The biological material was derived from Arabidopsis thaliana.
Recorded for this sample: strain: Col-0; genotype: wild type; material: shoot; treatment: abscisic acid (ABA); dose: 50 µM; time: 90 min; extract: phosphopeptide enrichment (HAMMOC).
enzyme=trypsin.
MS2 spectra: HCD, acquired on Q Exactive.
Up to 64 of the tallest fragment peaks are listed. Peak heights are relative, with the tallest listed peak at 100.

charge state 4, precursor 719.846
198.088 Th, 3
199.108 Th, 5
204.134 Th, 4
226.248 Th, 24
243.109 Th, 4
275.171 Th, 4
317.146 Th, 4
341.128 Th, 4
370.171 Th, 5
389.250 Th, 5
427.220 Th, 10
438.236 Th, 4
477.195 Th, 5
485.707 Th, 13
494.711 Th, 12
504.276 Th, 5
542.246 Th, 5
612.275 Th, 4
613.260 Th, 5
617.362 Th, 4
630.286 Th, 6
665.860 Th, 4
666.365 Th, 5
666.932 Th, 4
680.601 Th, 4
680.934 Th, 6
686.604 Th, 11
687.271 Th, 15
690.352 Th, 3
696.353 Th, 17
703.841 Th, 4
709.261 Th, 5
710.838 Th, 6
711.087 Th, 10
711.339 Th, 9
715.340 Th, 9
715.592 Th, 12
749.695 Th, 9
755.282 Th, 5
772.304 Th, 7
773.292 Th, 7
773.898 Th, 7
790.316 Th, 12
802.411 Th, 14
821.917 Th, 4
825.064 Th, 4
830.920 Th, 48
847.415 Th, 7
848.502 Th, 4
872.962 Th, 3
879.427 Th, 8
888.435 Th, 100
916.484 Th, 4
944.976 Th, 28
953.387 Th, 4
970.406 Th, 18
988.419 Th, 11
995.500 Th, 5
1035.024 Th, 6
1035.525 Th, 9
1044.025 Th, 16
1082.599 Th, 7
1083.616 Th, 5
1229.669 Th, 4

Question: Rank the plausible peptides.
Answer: GTGTANQC[Carbamidomethyl]PTIDGGSETFSFKPGKYAGK
Probability correct: 99%
Runners-up: nothing close

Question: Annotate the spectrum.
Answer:
* 204.134 = y2
* 275.171 = y3
* 438.236 = y4
* 848.502 = y8
* 1082.599 = y10
* 1229.669 = y11
* 665.860 = y12^2
* 773.898 = y14^2
* 802.411 = y15^2
* 830.920 = y16^2
* 888.435 = y17^2
* 944.976 = y18^2
* 995.500 = y19^2
* 1044.025 = y20^2
* 696.353 = y20^3
* 749.695 = y21^3
* 317.146 = b4
* 630.286 = b7
* 790.316 = b8
* 988.419 = b10
* 821.917 = y16-18^2
* 879.427 = y17-18^2
* 1035.024 = y20-18^2
* 198.088 = b3-18
* 370.171 = b5-18
* 612.275 = b7-18
* 613.260 = b7-17
* 772.304 = b8-18
* 773.292 = b8-17
* 970.406 = b10-18
* 715.340 = precursor-18^4
* 715.592 = precursor-17^4
* 199.108 = PT internal
* 243.109 = NQ internal
* 427.220 = PTID internal
* 666.365 = y12^2+i
* 1035.525 = y20-18^2+i

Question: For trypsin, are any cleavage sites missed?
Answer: Missed cleavage count: 1; located after K24.

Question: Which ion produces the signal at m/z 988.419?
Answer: m/z 988.419 corresponds to b10, i.e. the first 10 residues (GTGTANQCPT), charge 1+.

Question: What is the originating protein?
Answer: Oxygen-evolving enhancer protein 1-1, chloroplastic (PSBO1, P23321), residues 107 to 134.

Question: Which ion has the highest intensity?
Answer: The ion observed at m/z 888.435 is y17^2. It represents the last 17 residues (DGGSETFSFKPGKYAGK), charge 2+.